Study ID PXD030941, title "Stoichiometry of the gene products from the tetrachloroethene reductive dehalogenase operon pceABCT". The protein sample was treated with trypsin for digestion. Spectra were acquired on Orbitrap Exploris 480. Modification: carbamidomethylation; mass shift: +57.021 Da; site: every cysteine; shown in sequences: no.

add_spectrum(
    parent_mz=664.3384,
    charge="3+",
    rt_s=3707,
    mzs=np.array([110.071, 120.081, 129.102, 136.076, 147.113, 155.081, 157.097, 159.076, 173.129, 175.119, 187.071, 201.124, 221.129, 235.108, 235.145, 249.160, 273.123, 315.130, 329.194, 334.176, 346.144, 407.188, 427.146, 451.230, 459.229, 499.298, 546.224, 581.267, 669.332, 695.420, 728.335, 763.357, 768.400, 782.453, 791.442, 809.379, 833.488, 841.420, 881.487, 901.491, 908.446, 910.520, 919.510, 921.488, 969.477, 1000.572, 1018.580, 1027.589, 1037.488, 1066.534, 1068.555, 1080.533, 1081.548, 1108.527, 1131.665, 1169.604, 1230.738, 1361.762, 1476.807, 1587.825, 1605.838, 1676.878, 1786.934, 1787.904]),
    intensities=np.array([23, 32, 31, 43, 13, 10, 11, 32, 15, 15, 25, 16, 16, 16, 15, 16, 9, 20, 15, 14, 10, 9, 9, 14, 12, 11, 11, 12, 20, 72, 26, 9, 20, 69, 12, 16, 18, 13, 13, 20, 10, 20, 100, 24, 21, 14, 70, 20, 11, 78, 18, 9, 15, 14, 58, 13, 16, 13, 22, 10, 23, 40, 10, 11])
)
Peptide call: DAQAEDMVIVHSPVGLPGR (prob. 99%)
Modifications: none
Chemical formula: C85H139N25O28S
Mass error: -0.4 ppm
Peptide ends: one end was not made by the enzyme
Order not shown by the fragments: D1-A2, P13-V14, G15-L16, P17-G18
Assignments:
imm. H 110.071
internal VG-CO 129.102
internal PG 155.081
internal VG 157.097
a2 159.076
y1 175.119
b2 187.071
b3 315.130
y3 329.194
internal DMV 346.144
internal DMVI 459.229
y5 499.298
y7 695.420
y8 782.453
y9 919.510
y10-H2O 1000.572
y10 1018.580
y11 1131.665
y12 1230.738
y13 1361.762
y14 1476.807
y15-H2O 1587.825
y15 1605.838
y16 1676.878
y17-H2O 1786.934
y17-NH3 1787.904